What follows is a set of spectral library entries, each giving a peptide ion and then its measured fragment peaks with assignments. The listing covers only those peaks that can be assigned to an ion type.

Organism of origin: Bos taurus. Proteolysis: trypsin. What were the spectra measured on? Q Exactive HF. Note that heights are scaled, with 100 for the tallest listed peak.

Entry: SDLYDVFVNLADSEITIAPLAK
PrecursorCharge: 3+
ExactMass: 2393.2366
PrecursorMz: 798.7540
#Peak m/z	Relative intensity	annotation
183.150	8	int(PL-CO)
187.108	6	int(DV-CO)
187.144	11	int(IT-CO)
199.072	6	int(SE-H2O)
200.139	31	y2-H2O
201.123	5	y2-NH3
203.067	7	b2
211.144	9	int(PL)
214.119	8	int(VN)
215.104	5	int(DV)
215.140	11	int(IT)
217.082	7	int(SE)
218.150	19	y2
219.150	10	int(VF-CO)
228.135	18	int(NL)
243.134	4	int(EI)
247.144	7	int(VF)
282.181	15	int(IAP)
298.140	5	b3-H2O
299.172	6	int(NLA)
316.150	29	b3
327.205	4	int(VNL)
331.235	5	y3
353.218	9	int(APLA)
361.188	15	int(FVN)
362.171	8	int(DVF)
378.165	6	int(YDV)
392.183	11	int(DLY)
414.198	6	int(NLAD)
428.287	100	y4
474.272	4	int(FVNL)
479.214	5	b4
499.324	50	y5
576.229	9	b5-H2O
594.237	11	b5
612.407	32	y6
665.316	6	a6
675.298	7	b6-H2O
693.308	18	b6
713.456	67	y7
822.372	6	b7-H2O
826.541	33	y8
840.384	12	b7
939.452	11	b8
955.576	8	y9
1042.622	10	y10
1053.493	5	b9
1157.640	20	y11
1166.570	7	b10
1228.676	14	y12
Probability: 0.99

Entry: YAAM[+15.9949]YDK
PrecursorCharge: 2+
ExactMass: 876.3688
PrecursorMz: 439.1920
#Peak m/z	Relative intensity	annotation
84.081	13	imm. K-NH3
104.053	8	imm. M
129.102	26	y1-H2O
130.086	11	y1-NH3
136.076	100	imm. Y
147.113	28	y1
207.113	48	a2
235.107	17	b2
244.130	4	y2-H2O
262.140	29	y2
425.202	15	y3
572.241	4	y4
643.278	15	y5
714.310	7	y6
Probability: 0.99